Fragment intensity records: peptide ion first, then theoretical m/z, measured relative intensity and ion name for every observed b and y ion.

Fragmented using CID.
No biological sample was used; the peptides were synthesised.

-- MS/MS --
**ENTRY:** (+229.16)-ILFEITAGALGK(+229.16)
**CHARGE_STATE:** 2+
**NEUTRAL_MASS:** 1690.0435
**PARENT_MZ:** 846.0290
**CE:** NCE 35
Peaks
ion 343.254: 29 b(1); ion 376.276: 15 y(1); ion 433.297: 32 y(2); ion 456.338: 33 b(2); ion 546.381: 22 y(3);
ion 603.407: 31 b(3); ion 617.418: 18 y(4); ion 618.363: 6 y(10)^2+; ion 674.440: 87 y(5); ion 674.906: 20 y(11)^2+;
ion 732.449: 100 b(4); ion 745.477: 40 y(6); ion 845.533: 21 b(5); ion 946.581: 36 b(6); ion 959.609: 36 y(8);
ion 1017.618: 31 b(7); ion 1074.640: 14 b(8); ion 1088.651: 24 y(9); ion 1145.677: 17 b(9); ion 1235.720: 32 y(10);
ion 1258.761: 14 b(10); ion 1315.782: 4 b(11); ion 1348.804: 25 y(11)

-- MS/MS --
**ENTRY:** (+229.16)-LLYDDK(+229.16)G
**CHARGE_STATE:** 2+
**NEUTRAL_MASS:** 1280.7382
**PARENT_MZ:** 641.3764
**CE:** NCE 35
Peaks
ion 343.254: 30 b(1); ion 433.297: 100 y(2); ion 456.338: 26 b(2); ion 470.253: 1 y(6)^2+; ion 548.324: 49 y(3);
ion 603.860: 16 b(6)^2+; ion 619.402: 14 b(3); ion 663.351: 14 y(4); ion 734.429: 57 b(4); ion 826.414: 34 y(5);
ion 849.456: 77 b(5); ion 939.498: 39 y(6)

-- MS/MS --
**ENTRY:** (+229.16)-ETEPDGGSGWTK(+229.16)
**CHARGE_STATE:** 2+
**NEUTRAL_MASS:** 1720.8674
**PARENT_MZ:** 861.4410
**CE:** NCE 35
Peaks
ion 359.213: 13 b(1); ion 376.276: 12 y(1); ion 432.742: 3 y(6)^2+; ion 460.260: 9 b(2); ion 461.253: 1 y(7)^2+;
ion 477.323: 10 y(2); ion 567.293: 2 y(9)^2+; ion 589.303: 46 b(3); ion 663.403: 6 y(3); ion 686.356: 1 b(4);
ion 720.424: 9 y(4); ion 801.383: 95 b(5); ion 807.456: 7 y(5); ion 915.426: 3 b(7); ion 921.499: 100 y(7);
ion 1002.458: 3 b(8); ion 1036.526: 3 y(8); ion 1059.479: 2 b(9); ion 1133.579: 55 y(9); ion 1245.558: 7 b(10);
ion 1262.621: 4 y(10); ion 1346.606: 4 b(11); ion 1363.669: 9 y(11)

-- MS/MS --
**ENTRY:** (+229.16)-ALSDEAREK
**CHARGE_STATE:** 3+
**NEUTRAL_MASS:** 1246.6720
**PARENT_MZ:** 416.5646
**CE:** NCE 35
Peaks
ion 147.113: 5 y(1); ion 216.632: 3 y(3)^2+; ion 252.150: 38 y(4)^2+; ion 276.155: 3 y(2); ion 301.207: 34 b(1);
ion 316.672: 60 y(5)^2+; ion 374.185: 24 y(6)^2+; ion 432.257: 12 y(3); ion 474.243: 6 y(8)^2+; ion 486.769: 27 b(7)^2+;
ion 501.323: 29 b(3); ion 503.294: 39 y(4); ion 551.291: 81 b(8)^2+; ion 616.350: 100 b(4); ion 632.336: 14 y(5);
ion 745.393: 20 b(5); ion 747.363: 7 y(6); ion 816.430: 1 b(6)